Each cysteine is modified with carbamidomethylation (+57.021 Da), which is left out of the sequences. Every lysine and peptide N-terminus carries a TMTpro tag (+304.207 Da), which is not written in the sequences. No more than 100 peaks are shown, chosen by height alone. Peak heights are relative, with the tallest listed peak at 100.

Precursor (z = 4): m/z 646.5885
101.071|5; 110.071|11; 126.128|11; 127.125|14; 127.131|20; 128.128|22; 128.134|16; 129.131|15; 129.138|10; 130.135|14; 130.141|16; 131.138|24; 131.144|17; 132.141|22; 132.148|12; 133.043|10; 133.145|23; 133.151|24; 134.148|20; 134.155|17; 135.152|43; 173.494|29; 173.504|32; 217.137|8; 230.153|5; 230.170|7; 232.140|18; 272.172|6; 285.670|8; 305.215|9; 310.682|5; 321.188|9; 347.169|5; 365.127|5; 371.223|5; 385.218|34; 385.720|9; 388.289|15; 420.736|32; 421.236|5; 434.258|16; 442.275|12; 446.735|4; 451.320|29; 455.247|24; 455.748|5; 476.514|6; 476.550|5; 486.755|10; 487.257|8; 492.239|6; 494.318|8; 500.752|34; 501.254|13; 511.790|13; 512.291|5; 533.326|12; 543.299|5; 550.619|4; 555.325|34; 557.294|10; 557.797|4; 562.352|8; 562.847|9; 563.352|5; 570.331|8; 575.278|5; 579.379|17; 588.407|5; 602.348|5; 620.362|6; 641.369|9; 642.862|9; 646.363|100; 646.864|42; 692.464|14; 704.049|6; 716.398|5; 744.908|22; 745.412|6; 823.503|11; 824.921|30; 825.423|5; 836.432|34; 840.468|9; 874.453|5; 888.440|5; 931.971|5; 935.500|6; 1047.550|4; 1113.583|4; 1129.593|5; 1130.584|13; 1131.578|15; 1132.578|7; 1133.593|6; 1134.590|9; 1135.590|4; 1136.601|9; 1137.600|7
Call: EVSTDVCGFCHKPVSPR
Conf.: confident, 99%
PTMs: only the fixed ones | Chemical formula: C99[13C]14H181N27[15N]4O33S2 | Bonds covered: 13 of 16 | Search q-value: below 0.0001 | Species: Mus musculus | Neutral mass: 2582.325 Da | Stretches of unproven order: P13-S15, P16-R17
Peak assignments:
272.172  y2
555.325  y5
494.318  y6²⁺
562.847  y7²⁺
642.862  y8²⁺
716.398  y9²⁺
744.908  y10²⁺
824.921  y11²⁺
874.453  y12²⁺
931.971  y13²⁺
434.258  b1
533.326  b2
620.362  b3
836.432  b5
935.500  b6
602.348  b3-H2O
365.127  internal-CGF
110.071  Imm-H
133.043  Imm-C(cam)
305.215  whole tag
126.128  reporter ion
127.125  reporter ion
127.131  reporter ion
128.128  reporter ion
128.134  reporter ion
129.131  reporter ion
129.138  reporter ion
130.135  reporter ion
130.141  reporter ion
131.138  reporter ion
131.144  reporter ion
132.141  reporter ion
132.148  reporter ion
133.145  reporter ion
133.151  reporter ion
134.148  reporter ion
134.155  reporter ion
135.152  reporter ion
563.352  y7²⁺ isotope
745.412  y10²⁺ isotope
825.423  y11²⁺ isotope
Apparently also in the isolation window: HQAQACLMLQK, 3+, precursor 646.03. Ions: y1 451.320, b2 570.331, y2 579.379, b3 641.369, y3 692.464, y4 823.503, b5 840.468, b7 1113.583

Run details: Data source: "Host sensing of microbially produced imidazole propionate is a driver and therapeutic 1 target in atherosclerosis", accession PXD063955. Organism(s): Mus musculus. Protein digestion was performed with trypsin. MS2 spectra: HCD, acquired on Orbitrap Fusion.